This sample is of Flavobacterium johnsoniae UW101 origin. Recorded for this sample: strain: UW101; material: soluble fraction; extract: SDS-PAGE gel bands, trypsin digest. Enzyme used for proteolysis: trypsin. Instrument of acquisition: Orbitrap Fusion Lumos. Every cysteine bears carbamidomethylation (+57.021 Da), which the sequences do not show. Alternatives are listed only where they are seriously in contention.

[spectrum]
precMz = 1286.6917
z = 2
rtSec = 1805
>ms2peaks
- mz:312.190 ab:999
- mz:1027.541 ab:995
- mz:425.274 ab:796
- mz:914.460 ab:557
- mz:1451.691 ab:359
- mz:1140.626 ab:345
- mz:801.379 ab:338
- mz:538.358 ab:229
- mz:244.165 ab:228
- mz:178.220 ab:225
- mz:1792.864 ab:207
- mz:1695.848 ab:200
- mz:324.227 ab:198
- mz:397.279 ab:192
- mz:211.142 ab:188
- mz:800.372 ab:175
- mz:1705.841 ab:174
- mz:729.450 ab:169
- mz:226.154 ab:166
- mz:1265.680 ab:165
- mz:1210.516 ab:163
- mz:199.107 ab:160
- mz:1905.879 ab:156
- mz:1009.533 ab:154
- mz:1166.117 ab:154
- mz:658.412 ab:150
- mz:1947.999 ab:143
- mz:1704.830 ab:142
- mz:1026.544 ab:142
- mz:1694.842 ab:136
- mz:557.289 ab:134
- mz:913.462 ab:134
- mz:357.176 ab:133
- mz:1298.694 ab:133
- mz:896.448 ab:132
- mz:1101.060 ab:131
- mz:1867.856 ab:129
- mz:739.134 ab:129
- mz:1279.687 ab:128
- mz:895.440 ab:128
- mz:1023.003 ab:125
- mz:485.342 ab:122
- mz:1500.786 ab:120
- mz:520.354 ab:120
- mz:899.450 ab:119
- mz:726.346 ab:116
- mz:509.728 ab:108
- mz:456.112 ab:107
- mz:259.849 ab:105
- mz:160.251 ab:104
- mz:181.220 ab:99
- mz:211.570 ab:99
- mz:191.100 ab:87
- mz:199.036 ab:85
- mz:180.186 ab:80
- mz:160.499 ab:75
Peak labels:
* 244.165 = y2
* 485.342 = y4
* 1694.842 = y14
* 1947.999 = y17
* 199.107 = b2
* 312.190 = b3
* 425.274 = b4
* 538.358 = b5
* 1101.060 = b20(2+)
* 226.154 = y2-18
* 1279.687 = y10-18
* 397.279 = a4
* 324.227 = internal PLI
* 357.176 = internal NEL
* 1695.848 = y14 13C
Best candidate: TPLIISGPVPQGDRHEFNELKPK (0.90)
Mods: none
Theoretical neutral mass: 2571.3809 Da
Matched intensity: 35%
Backbone bonds with an ion: 9 of 22
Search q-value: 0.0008
Protein match: Protein translocase subunit SecA (secA, A5F9W6)
Residues: 312-334
Measured neutral mass: 2571.369 Da
Order taken from the database: T1-P2, G7-V9, P10-E19, P22-K23